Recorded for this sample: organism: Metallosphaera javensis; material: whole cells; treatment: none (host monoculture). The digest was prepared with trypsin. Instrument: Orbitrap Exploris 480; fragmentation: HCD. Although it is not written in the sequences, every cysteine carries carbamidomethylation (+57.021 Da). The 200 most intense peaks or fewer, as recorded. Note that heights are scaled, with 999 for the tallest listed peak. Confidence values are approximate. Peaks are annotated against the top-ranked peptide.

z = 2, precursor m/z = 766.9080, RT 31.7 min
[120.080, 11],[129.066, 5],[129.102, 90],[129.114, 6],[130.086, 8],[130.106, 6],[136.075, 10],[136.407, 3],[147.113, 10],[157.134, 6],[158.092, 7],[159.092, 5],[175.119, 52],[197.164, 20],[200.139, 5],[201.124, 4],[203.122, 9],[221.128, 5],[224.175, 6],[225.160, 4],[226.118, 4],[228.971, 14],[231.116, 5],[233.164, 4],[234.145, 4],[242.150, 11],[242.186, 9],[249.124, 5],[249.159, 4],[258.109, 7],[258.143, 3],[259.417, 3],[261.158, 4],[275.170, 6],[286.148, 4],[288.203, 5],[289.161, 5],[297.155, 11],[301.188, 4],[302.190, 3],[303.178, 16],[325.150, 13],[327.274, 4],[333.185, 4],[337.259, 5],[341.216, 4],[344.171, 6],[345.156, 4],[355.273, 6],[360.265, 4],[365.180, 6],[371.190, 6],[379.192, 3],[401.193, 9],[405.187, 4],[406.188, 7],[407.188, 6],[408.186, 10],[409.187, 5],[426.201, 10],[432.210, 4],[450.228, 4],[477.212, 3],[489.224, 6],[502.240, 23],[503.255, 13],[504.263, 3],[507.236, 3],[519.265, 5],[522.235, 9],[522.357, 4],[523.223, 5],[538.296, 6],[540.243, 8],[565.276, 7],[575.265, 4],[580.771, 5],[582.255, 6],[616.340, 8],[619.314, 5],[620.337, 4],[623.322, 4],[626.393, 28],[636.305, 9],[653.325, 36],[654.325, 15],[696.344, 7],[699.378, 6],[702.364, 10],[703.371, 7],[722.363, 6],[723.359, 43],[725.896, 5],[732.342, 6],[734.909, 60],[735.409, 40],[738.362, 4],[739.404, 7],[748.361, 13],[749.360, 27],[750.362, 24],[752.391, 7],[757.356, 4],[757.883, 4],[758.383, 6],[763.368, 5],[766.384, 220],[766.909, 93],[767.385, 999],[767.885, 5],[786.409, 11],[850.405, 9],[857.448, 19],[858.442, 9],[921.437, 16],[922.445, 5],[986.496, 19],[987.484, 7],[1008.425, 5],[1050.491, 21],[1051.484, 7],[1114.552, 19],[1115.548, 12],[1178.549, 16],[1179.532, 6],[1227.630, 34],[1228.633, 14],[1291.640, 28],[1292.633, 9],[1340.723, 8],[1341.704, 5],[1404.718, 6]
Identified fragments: y1 at 175.119 | y2 at 303.178 | y4 at 503.255 | y5 at 616.340 | y6 at 763.368 | y7 at 850.405 | y8 at 921.437 | y9 at 1050.491 | y10 at 1178.549 | y11 at 1291.640 | y12 at 1404.718 | b2 at 242.186 | b3 at 355.273 | y1-NH3 at 158.092 | y2-NH3 at 286.148 | y6-CH4SO at 699.378 | y7-CH4SO at 786.409 | y8-CH4SO at 857.448 | y9-CH4SO at 986.496 | y10-CH4SO at 1114.552 | y10-H2O^2+ at 580.771 | y11-CH4SO at 1227.630 | y12-CH4SO at 1340.723 | b2-H2O at 224.175 | b2-NH3 at 225.160 | b3-H2O at 337.259 | b8-H2O^2+ at 450.228 | a3 at 327.274 | parent-CH4SO^2+ at 734.909 | parent-NH3^2+ at 758.383 | parent^2+ at 766.909 | internal LQE at 371.190 | imm(R) at 129.114 | y4 isotope at 504.263 | parent-CH4SO^2+ isotope at 735.409 | y8 isotope at 922.445 | y10-CH4SO isotope at 1115.548 | y11-CH4SO isotope at 1228.633 | y11 isotope at 1292.633
Top hit: KILQEASM(ox)IAEQR
Confidence: 99%
Modified residues: oxidation on M8
Molecular formula: C64H113N19O22S
Mass error: -0.9 ppm
Share of listed intensity explained: 23%
Backbone bonds with an ion: 11 of 12
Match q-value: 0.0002
Observed mass: 1531.801 Da